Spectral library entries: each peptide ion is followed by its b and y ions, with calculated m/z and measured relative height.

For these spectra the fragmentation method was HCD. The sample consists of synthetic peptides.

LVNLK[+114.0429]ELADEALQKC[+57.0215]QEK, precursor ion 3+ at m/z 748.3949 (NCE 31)
-----
147.113;12 <y1>
213.160;42 <b2>
276.155;6 <y2>
327.203;44 <b3>
404.214;3 <y3>
440.287;5 <b4>
467.245;6 <y7 2+>
502.763;10 <y8 2+>
564.245;21 <y4>
567.285;14 <y9 2+>
624.798;12 <y10 2+>
660.317;23 <y11 2+>
682.425;7 <b5>
692.340;24 <y5>
712.393;7 <b12 2+>
716.859;26 <y12 2+>
781.380;73 <y13 2+>
811.467;6 <b6>
820.398;22 <y6>
902.449;96 <y14 2+>
933.482;15 <y7>
958.991;47 <y15 2+>
1004.519;13 <y8>
1016.012;100 <y16 2+>
1065.547;15 <y17 2+>
1133.562;8 <y9>
1248.589;11 <y10>
1319.626;10 <y11>
1432.710;4 <y12>
1561.753;6 <y13>
-----

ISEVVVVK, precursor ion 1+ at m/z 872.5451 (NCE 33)
-----
147.113;17 <y1>
201.123;13 <b2>
246.181;24 <y2>
330.166;49 <b3>
345.250;44 <y3>
429.234;100 <b4>
444.318;31 <y4>
528.303;94 <b5>
543.386;11 <y5>
627.371;37 <b6>
672.429;4 <y6>
726.440;4 <b7>
759.461;4 <y7>
-----

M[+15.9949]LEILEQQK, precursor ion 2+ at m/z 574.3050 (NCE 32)
-----
147.113;11 <y1>
261.127;92 <b2>
275.171;19 <y2>
323.182;1 <y5 2+>
390.169;82 <b3>
403.230;23 <y3>
503.253;14 <b4>
532.273;51 <y4>
616.337;3 <b5>
645.357;85 <y5>
745.380;2 <b6>
758.441;83 <y6>
887.483;100 <y7>
1000.567;17 <y8>
-----

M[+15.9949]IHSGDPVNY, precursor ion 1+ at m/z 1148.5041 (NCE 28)
-----
296.124;2 <y2>
398.186;24 <b3>
485.218;14 <b4>
492.245;11 <y4>
542.239;6 <b5>
607.272;1 <y5>
657.266;100 <b6>
664.294;1 <y6>
751.326;7 <y7>
754.319;3 <b7>
853.387;20 <b8>
888.385;38 <y8>
967.430;20 <b9>
1001.469;3 <y9>
-----